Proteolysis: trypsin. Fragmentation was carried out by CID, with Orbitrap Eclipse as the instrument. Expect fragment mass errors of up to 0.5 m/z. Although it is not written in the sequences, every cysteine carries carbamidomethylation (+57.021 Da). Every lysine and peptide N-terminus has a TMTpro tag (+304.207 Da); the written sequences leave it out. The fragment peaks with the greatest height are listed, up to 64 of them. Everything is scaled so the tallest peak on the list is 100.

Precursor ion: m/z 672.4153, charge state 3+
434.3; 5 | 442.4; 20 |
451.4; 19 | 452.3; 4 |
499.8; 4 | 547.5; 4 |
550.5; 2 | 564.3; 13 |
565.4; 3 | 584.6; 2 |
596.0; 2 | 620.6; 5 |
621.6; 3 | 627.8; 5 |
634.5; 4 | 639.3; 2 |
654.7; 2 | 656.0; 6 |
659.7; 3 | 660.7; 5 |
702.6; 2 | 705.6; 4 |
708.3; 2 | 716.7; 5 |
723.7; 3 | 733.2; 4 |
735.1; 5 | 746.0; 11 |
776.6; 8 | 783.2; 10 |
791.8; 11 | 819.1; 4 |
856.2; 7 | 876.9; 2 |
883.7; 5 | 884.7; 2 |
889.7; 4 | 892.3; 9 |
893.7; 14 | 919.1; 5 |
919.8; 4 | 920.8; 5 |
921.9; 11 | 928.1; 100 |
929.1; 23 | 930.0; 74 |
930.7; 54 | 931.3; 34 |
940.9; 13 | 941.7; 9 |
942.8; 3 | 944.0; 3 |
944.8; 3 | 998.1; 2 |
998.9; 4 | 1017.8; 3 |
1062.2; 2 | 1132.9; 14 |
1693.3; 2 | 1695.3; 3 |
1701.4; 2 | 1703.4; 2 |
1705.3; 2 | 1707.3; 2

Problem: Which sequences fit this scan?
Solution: {"ELSAALQDKK": 0.99}

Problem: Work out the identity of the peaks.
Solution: b1 434.3, y2++ 442.4, y1 451.4, y1 isotope 452.3, b2 547.5, y4++ 564.3, y5++ 620.6, b3 634.5, y6++ 656.0, b4 705.6, y8++ 735.1, b5 776.6, b9++ 783.2, y9++ 791.8, y2 883.7, y2 isotope 884.7, b6 889.7, b8 1132.9

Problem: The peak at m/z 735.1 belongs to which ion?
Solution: The peak at m/z 735.1 comes from y8++, that is, the last 8 residues (SAALQDKK), charge 2+.